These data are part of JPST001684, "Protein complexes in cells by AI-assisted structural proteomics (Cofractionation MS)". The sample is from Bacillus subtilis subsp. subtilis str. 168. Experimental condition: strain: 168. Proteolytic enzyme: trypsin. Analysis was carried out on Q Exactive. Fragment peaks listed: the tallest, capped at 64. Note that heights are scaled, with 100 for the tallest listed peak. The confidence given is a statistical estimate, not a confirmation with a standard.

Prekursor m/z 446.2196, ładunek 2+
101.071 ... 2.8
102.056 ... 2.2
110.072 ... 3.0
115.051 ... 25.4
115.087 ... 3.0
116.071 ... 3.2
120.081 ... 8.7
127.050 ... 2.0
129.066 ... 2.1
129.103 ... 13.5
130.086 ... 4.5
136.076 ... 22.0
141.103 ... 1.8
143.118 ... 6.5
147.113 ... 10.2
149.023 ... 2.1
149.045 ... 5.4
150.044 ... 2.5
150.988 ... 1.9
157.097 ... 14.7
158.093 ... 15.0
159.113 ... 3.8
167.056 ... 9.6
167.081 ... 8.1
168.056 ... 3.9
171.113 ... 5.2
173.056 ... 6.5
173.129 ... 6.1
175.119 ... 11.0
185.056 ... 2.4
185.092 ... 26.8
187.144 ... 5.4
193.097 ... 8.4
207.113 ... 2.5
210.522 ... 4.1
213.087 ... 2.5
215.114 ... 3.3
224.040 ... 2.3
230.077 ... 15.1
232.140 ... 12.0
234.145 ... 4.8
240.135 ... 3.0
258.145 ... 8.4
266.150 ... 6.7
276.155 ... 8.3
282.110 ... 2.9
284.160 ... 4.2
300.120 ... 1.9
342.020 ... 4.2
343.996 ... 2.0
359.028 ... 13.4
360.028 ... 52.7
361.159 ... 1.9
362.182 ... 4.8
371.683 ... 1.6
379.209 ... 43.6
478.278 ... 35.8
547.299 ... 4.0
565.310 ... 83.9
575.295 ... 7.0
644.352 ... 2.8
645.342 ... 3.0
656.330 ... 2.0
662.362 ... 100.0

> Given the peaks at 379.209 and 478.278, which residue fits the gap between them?
A difference of 99.069 is observed; it matches valine (V), residue mass 99.068.

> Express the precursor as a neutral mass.
Take the m/z, subtract 1.00728, multiply what remains by 2, and you get 890.425 Da.

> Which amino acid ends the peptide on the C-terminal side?
The residue is arginine (R).

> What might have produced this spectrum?
GGDPSVFGR [99%]

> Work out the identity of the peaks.
662.362	y(6)
565.310	y(5)
379.209	y(3)
478.278	y(4)
185.092	int. PS
115.051	b(2)
230.077	b(3)
158.093	y(1)-NH3
157.097	int. PS-CO
232.140	y(2)
175.119	y(1)
120.081	imm(F)
167.081	int. PS-H2O
266.150	int. PSV-H2O
173.056	int. GD
362.182	y(3)-NH3
284.160	int. PSV
547.299	y(5)-H2O
215.114	y(2)-NH3
645.342	y(6)-NH3
282.110	int. DPS-H2O
644.352	y(6)-H2O
213.087	int. DP
300.120	int. DPS

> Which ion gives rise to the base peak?
Assignment for m/z 662.362: y(6), i.e. the last 6 residues (PSVFGR), charge 1+.

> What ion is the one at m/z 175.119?
The m/z 175.119 peak is y(1), meaning the last residue (R), charge 1+.